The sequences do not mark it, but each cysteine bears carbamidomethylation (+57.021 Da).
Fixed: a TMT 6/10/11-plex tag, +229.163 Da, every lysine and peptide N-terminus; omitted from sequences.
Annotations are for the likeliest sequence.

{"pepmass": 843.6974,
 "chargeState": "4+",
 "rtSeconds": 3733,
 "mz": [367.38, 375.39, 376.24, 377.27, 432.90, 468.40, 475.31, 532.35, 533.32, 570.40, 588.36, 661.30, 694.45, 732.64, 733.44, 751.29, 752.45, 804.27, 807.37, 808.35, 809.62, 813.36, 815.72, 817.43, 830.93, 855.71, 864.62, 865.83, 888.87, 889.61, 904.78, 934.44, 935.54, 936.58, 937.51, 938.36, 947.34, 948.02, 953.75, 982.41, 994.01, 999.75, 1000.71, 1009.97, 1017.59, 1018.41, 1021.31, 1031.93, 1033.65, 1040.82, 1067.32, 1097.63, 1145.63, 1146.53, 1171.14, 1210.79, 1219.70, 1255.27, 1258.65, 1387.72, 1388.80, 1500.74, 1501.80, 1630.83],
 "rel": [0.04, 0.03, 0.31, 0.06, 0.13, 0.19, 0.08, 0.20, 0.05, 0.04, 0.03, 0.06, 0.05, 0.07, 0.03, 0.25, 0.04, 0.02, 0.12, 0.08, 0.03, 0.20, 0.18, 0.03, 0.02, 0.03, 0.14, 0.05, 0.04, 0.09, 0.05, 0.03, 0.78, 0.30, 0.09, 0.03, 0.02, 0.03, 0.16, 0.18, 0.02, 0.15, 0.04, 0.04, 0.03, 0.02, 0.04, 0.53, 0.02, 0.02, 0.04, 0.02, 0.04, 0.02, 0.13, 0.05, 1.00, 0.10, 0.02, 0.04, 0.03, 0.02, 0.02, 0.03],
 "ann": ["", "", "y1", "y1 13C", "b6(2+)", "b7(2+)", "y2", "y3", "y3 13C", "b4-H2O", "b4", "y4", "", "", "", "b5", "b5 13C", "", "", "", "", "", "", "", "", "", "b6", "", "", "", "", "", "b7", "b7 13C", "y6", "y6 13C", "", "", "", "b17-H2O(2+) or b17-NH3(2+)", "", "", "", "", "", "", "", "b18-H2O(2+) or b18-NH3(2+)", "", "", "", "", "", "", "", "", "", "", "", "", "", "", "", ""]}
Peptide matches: {"GTVTYIAPPGNYDTSDVVLELEFEGVK": "strong, 90%"}
Monoisotopic mass: 3370.7590 Da
Bonds covered: 9 of 26
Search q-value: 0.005
Source protein: V-type proton ATPase catalytic subunit A (ATP6V1A, P38606)
Protein positions: 174-200
Organism: Homo sapiens
Precursor neutral mass: 3370.760 Da

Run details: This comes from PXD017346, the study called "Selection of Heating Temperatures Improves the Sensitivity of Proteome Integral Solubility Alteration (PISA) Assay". organism=Homo sapiens. The sample: material: cell line lysate. Proteins were subjected to digestion with trypsin. MS instrument: Orbitrap Fusion | fragmentation: CID. MS2 resolution: low (0.5 m/z tolerance).